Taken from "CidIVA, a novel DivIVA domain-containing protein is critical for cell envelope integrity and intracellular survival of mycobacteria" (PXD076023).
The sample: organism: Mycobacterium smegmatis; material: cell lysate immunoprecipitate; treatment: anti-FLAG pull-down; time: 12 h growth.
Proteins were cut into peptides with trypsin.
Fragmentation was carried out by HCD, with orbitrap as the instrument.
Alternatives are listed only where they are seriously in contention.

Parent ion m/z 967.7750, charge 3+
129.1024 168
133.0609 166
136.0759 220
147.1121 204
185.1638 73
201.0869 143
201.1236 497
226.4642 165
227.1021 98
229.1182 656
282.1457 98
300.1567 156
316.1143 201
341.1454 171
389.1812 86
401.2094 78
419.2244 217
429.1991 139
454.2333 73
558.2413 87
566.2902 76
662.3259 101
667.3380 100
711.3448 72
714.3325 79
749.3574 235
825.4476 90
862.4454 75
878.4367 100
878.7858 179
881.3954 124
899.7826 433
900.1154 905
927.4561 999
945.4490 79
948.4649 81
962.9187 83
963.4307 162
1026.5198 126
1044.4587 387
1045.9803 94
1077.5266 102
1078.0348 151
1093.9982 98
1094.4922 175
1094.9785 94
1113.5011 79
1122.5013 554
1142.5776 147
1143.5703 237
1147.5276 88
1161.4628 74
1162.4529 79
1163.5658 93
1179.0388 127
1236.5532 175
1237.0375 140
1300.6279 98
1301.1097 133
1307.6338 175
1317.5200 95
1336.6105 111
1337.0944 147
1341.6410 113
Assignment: VEAEDLGVYYC[Carbamidomethyl]FQ[Ammonia-loss]ASHVPWTFGGGTK, very low
Marked peaks: 147.1121 is y1, 419.2244 is y5, 566.2902 is y6, 667.3380 is y7, 963.4307 is y17^2+, 1094.4922 is y19^2+, 1337.0944 is y24^2+, 229.1182 is b2, 300.1567 is b3, 429.1991 is b4, 714.3325 is b7, 129.1024 is y1-18, 401.2094 is y5-18, 282.1457 is b3-18, 201.1236 is a2, 316.1143 is internal AED, 136.0759 is immonium Y